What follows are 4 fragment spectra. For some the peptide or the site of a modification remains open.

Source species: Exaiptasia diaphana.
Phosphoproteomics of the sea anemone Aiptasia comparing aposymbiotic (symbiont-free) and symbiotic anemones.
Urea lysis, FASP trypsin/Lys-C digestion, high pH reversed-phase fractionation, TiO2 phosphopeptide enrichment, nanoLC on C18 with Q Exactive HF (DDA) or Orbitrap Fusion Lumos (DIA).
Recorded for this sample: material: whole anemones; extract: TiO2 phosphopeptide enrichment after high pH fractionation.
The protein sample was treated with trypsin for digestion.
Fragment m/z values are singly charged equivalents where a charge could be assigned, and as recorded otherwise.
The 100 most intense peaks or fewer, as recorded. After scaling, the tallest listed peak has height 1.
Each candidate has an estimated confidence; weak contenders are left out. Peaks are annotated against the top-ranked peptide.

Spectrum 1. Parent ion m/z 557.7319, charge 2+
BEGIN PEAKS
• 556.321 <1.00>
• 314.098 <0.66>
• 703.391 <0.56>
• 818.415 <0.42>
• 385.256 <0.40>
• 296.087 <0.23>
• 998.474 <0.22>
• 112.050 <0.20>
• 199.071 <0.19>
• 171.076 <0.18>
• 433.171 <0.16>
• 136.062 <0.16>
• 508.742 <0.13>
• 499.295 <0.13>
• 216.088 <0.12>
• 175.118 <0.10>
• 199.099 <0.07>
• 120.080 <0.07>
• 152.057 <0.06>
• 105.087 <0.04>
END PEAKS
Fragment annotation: 175.118: y1 +R, 385.256: y3 +PL, 499.295: y4 +N, 703.391: y6 +FG, 818.415: y7 +D, 199.071: b2-H3PO4, 314.098: b3-H3PO4, 508.742: parent-H3PO4^2, 120.080: imm F
Putative peptide: [+42.0106]-S[+79.9663]SDFGNPLR
ID confidence: tentative
Competing matches: [+42.0106]-SS[+79.9663]DFGNPLR (tentative)
The peaks do not settle the modification site.

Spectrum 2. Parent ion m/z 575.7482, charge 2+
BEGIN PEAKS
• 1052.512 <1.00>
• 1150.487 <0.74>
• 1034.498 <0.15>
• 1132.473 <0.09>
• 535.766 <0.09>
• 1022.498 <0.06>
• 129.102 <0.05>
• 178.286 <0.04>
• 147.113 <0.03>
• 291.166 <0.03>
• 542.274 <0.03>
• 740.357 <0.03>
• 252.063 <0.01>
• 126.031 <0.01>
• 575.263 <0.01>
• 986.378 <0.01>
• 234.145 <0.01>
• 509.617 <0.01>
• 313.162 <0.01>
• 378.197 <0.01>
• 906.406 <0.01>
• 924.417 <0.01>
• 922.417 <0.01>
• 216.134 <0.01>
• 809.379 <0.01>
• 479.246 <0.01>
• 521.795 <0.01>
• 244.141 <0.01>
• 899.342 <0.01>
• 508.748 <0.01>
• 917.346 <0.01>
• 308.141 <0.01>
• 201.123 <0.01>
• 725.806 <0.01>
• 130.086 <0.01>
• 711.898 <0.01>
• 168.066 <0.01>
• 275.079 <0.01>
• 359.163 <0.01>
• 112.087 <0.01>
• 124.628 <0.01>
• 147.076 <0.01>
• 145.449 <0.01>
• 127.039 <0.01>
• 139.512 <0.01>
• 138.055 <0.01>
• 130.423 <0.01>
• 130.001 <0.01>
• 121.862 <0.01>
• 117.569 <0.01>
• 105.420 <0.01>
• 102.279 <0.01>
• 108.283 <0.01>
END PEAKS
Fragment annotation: 147.113: y1 +K, 234.145: y2 +S, 291.166: y3 +G, 378.197: y4 +S, 479.246: y5 +T, 740.357: y7 +FN, 244.141: b2 +RS, 917.346: b8, 129.102: y1-H2O, 130.086: y1-NH3, 216.134: y2-H2O, 809.379: y8-H3PO4, 313.162: b3-H3PO4, 899.342: b8-H2O, 906.406: b9-H3PO4, 986.378: b9-H2O, 1150.487: parent, 112.087: imm R-NH3
Putative peptide: RSS[+79.9663]FNTSGSK
ID confidence: tentative
Competing matches: RS[+79.9663]SFNTSGSK (tentative)
The peaks do not settle the modification site.

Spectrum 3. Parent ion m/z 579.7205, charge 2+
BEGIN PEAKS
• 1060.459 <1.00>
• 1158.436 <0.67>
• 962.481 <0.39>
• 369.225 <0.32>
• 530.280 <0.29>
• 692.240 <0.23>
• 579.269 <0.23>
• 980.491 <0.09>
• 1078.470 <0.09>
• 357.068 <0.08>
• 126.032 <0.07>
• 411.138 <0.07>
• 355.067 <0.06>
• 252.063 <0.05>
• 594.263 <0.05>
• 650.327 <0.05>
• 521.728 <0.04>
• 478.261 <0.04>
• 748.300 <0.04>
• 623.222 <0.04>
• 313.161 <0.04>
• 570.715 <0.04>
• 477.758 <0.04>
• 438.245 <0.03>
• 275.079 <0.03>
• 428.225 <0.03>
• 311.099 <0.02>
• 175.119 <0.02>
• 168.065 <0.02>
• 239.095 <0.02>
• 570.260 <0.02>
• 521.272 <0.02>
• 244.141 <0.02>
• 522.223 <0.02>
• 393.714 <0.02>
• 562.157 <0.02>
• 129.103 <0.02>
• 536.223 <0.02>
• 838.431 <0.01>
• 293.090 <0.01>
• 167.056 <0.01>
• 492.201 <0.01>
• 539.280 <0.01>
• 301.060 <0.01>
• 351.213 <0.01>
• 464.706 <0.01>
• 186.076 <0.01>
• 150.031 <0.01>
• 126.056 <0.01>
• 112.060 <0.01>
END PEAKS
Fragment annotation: 175.119: y1 +R, 369.225: y3 +PP, 536.223: y4 +S[+79.9663], 748.300: y6 +PD, 244.141: b2 +SR, 411.138: b3 +S[+79.9663], 623.222: b5 +PD, 351.213: y3-H2O, 438.245: y4-H3PO4, 650.327: y6-H3PO4, 313.161: b3-H3PO4, 692.240: b6-H3PO4, 570.715: parent-H2O^2, 1158.436: parent
Putative peptide: SRS[+79.9663]PDS[+79.9663]PPR
ID confidence: fairly confident
Competing matches: S[+79.9663]RSPDS[+79.9663]PPR (doubtful)
The peaks do not settle the modification site.
PTMs: phosphorylation on S3 and phosphorylation on S6 | Chemical formula: C40H69N15O21P2 | Protein's organism: Exaiptasia diaphana

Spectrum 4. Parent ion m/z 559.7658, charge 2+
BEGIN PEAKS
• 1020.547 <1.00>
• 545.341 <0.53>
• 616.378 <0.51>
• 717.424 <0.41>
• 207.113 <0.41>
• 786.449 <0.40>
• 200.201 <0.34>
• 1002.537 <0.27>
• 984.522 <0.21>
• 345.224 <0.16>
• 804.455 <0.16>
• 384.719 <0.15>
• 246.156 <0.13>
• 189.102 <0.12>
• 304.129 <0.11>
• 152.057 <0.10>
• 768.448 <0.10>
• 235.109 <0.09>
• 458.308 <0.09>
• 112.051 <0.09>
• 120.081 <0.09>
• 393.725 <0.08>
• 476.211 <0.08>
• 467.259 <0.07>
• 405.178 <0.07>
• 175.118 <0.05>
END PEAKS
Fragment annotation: 175.118: y1 +R, 246.156: y2 +A, 345.224: y3 +V, 458.308: y4 +I, 545.341: y5 +S, 616.378: y6 +A, 717.424: y7 +T, 235.109: b2 +SF, 786.449: y8-H3PO4, 393.725: y8-H3PO4^2, 467.259: y9-H3PO4^2, 304.129: b3-H3PO4, 405.178: b4-H3PO4, 476.211: b5-H3PO4, 207.113: a2, 120.081: imm F
Putative peptide: SFS[+79.9663]TASIVAR
ID confidence: fairly confident
PTMs: phosphorylation on S3 | Chemical formula: C45H76N13O18P | Protein's organism: Exaiptasia diaphana